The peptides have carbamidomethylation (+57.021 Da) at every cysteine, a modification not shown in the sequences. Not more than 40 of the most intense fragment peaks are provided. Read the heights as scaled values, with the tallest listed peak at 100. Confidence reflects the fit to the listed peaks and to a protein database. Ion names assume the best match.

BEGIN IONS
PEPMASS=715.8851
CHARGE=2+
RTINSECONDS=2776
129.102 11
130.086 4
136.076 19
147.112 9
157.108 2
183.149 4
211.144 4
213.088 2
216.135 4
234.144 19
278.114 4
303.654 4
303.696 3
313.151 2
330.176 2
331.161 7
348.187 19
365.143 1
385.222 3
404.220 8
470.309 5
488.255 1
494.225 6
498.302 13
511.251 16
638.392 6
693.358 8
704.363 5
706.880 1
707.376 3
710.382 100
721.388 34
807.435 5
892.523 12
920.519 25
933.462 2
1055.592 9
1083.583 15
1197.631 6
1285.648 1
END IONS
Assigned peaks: y1+ +K (147.11) | y2+ +S (234.14) | y3+ +N (348.19) | y4+ +Y (511.25) | y6+ +PL (721.39) | y8+ +PD (933.46) | b3+ +REV (385.22) | b4+ +L (498.30) | b6+ +PD (710.38) | b7+ +P (807.44) | b7++ (404.22) | b8+ +L (920.52) | b9+ +Y (1083.58) | b10+ +N (1197.63) | y1-H2O+ (129.10) | y1-NH3+ (130.09) | y2-H2O+ (216.14) | y3-H2O+ (330.18) | y3-NH3+ (331.16) | y4-NH3+ (494.23) | y6-NH3+ (704.36) | b6-NH3+ (693.36) | a4+ (470.31) | a8+ (892.52) | a9+ (1055.59) | p-H2O++ (706.88) | p-NH3++ (707.38) | internal-LP-CO (183.15) | internal-LP (211.14) | internal-PD (213.09) | internal-YN (278.11) | internal-YNS (365.14) | imm Y (136.08)
Peptide candidates:
1) REVLPDPLYNSK [confident]
Mods: none
Monoisotopic mass: 1429.7565 Da
Backbone bonds with an ion: 8 of 11
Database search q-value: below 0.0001
Order taken from the database: R1-V3, P5-D6

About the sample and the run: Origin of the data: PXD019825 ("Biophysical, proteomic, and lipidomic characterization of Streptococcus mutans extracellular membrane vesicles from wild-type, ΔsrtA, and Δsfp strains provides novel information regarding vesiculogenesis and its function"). Sample origin: Streptococcus mutans serotype C. Experimental condition: material: cytoplasmic membrane; medium: Terleckyj defined medium; genotype: wild type. The protease here was trypsin. Instrument | Q Exactive HF.